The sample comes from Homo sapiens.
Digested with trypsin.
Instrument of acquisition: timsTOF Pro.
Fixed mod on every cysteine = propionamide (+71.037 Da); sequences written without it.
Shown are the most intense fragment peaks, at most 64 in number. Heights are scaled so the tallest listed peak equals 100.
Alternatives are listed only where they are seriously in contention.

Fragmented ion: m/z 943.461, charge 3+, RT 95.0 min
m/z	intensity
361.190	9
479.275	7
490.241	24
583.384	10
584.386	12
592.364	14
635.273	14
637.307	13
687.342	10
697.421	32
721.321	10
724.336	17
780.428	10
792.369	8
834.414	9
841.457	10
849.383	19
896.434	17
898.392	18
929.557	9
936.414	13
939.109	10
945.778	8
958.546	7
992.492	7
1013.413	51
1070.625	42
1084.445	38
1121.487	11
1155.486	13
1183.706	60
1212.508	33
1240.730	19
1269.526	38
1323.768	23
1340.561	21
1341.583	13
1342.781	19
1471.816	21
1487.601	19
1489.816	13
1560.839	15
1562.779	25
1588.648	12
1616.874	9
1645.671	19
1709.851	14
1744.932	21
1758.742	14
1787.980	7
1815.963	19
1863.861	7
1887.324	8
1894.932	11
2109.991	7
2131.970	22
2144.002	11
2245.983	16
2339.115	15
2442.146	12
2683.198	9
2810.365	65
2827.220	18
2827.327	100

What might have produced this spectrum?
#1 KVIEINPYLLGTM[Oxidation]AGGAADCSFWER, probability 99%

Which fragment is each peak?
490.241	y3 +WER
637.307	y4 +F
724.336	y5 +S
898.392	y6 +C
1013.413	y7 +D
1084.445	y8 +A
1155.486	y9 +A
1212.508	y10 +G
1269.526	y11 +G
635.273	y11²⁺
1340.561	y12 +A
1487.601	y13 +M[Oxidation]
1588.648	y14 +T
1645.671	y15 +G
1758.742	y16 +L
936.414	y17²⁺ +L
2131.970	y19 +PY
2245.983	y20 +N
583.384	b5
697.421	b6 +N
479.275	b8²⁺ +PY
1070.625	b9 +L
1183.706	b10 +L
592.364	b10²⁺
1240.730	b11 +G
780.428	b14²⁺ +TM[Oxidation]A
1616.874	b15 +G
1744.932	b17 +GA
1815.963	b18 +A
2339.115	b22
1323.768	b12-H2O
1787.980	a18

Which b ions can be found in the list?
b5, b6, b8, b9, b10, b11, b14, b15, b17, b18 and b22.

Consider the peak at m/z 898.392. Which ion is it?
The ion y6 accounts for m/z 898.392: the last 6 residues (CSFWER), charge 1+.

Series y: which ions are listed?
y3, y4, y5, y6, y7, y8, y9, y10, y11, y12, y13, y14, y15, y16, y17, y19 and y20.

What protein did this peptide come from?
Proteasome subunit beta type-5 (PSMB5, P28074), residues 92 to 116.